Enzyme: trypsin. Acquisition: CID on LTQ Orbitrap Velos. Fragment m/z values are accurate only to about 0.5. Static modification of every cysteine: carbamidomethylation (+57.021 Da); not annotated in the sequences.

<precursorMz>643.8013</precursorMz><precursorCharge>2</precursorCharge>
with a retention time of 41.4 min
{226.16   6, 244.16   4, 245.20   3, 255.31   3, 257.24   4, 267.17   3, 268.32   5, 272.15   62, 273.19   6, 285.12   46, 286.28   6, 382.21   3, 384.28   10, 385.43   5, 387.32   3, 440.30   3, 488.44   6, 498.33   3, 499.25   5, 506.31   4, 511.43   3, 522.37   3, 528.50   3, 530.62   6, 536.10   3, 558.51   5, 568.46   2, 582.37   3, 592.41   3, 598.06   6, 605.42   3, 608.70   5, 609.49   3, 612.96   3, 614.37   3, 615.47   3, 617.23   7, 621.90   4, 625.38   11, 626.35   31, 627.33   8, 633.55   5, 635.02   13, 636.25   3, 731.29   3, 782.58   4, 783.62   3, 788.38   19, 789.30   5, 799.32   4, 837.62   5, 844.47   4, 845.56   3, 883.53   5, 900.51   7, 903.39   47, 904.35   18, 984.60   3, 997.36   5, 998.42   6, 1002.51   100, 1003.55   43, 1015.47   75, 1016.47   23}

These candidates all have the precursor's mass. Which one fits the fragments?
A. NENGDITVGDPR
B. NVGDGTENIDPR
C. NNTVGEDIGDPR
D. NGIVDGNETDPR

The answer is D, NGIVDGNETDPR. Totals of matched b and y ions: 7 for A, 7 for B, 5 for C and 15 for D.

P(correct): 99%
Fragment matches: 257.24 [a_3]; 267.17 [b_3-H2O]; 272.15 [y_2]; 285.12 [b_3]; 384.28 [b_4]; 387.32 [y_3]; 499.25 [b_5]; 617.23 [y_5]; 635.02 [precursor-H2O²⁺]; 731.29 [y_6]; 788.38 [y_7]; 789.30 [y_7+i]; 799.32 [b_8]; 900.51 [b_9]; 903.39 [y_8]; 904.35 [y_8+i]; 997.36 [b_10-H2O]; 998.42 [b_10-NH3]; 1002.51 [y_9]; 1003.55 [y_9+i]; 1015.47 [b_10]; 1016.47 [b_10+i]